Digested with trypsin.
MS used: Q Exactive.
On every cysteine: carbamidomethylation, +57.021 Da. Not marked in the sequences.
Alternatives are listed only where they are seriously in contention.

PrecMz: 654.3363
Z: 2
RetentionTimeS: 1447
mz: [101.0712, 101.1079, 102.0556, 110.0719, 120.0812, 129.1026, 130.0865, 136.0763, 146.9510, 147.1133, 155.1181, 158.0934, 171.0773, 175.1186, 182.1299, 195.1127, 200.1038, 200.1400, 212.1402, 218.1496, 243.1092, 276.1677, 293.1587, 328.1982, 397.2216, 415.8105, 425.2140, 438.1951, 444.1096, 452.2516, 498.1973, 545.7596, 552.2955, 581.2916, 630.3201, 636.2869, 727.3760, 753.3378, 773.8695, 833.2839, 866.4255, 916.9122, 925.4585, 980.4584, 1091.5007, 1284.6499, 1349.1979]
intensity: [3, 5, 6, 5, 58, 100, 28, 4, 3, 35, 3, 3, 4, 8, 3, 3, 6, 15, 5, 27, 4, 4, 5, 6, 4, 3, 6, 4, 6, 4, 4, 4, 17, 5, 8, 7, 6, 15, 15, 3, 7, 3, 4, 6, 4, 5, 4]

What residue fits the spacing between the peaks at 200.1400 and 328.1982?
Here the gap is 128.0582, a match for glutamine (Q) with its residue mass of 128.0586.

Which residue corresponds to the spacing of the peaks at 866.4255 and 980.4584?
Gap 114.0329: asparagine (N), residue mass 114.0429.

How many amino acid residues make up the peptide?
The peptide is 12 residues long.

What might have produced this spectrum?
KAQNLGDESFAK
Match probability: 0.99

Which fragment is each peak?
101.0712 -> imm Q; 101.1079 -> a1; 102.0556 -> imm E; 120.0812 -> imm F; 129.1026 -> y1-H2O; 130.0865 -> y1-NH3; 147.1133 -> y1; 182.1299 -> b2-H2O; 200.1038 -> AQ internal; 200.1400 -> b2; 218.1496 -> y2; 243.1092 -> QN internal; 328.1982 -> b3; 425.2140 -> b4-NH3; 452.2516 -> y4; 545.7596 -> b10^2+; 581.2916 -> y5; 727.3760 -> b7; 753.3378 -> y7; 866.4255 -> y8; 980.4584 -> y9; 1091.5007 -> y10-NH3

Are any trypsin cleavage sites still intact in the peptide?
1 missed, following K1.

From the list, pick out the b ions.
b2, b3, b7 and b10.